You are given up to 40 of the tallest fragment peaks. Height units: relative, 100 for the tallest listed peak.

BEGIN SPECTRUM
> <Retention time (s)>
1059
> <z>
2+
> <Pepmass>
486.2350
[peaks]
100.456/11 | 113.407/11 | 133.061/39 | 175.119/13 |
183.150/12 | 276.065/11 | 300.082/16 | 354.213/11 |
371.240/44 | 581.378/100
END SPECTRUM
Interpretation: DC[Carbamidomethyl]DPIPVR [almost certain, 99%]
PTMs: carbamidomethylation on C2
Monoisotopic mass: 970.4542 Da
Mass error: +1.3 ppm
Intensity explained: 67%
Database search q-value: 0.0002
Measured neutral mass: 970.455 Da
Fragment assignments:
  581.378 y5
  371.240 y3
  175.119 y1
  354.213 y3-NH3
  276.065 b2

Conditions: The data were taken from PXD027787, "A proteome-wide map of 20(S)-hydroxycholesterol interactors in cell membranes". Species: Mus musculus. Sample conditions: strain: NIH3T3; material: cell lysate; extract: biotinylated 20(S)-hydroxycholesterol probe pulldown. The digestion used trypsin. Which fragmentation method? HCD.